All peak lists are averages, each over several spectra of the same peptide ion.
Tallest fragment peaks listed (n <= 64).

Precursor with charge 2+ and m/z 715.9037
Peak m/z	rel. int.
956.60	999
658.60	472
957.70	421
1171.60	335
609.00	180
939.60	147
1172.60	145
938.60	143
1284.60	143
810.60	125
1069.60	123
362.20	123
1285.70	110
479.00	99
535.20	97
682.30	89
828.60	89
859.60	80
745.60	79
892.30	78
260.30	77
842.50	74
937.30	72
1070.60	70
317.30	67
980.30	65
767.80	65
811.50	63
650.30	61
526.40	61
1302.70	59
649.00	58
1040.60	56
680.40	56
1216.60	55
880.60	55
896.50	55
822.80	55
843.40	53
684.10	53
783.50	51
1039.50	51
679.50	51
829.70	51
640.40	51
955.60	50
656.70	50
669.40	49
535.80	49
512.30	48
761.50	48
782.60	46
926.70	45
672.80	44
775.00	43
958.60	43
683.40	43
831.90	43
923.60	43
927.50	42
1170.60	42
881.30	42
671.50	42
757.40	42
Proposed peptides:
  DVFLPNRISELK [99%]
Mods: none
Molecular formula: C65H107N17O19
Share of listed intensity explained: 62%
Residues whose order the peaks leave open: R7-I8, S9-E10
Peak identities:
* 260.30 = y2 +LK
* 745.60 = y6
* 859.60 = y7 +N
* 956.60 = y8 +P
* 479.00 = y8++
* 1069.60 = y9 +L
* 535.20 = y9++
* 1216.60 = y10 +F
* 609.00 = y10++
* 658.60 = y11++ +V
* 362.20 = b3 +DVF
* 955.60 = b8
* 1171.60 = b10 +SE
* 1284.60 = b11 +L
* 939.60 = y8-NH3
* 669.40 = b6-NH3
* 938.60 = b8-NH3 or y8-H2O
* 957.70 = y8 isotope
* 1070.60 = y9 isotope
* 1172.60 = b10 isotope
* 1285.70 = b11 isotope

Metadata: The sample was prepared from Schizosaccharomyces pombe. Fragmentation type: CID. Expect fragment mass errors of up to 0.5 m/z.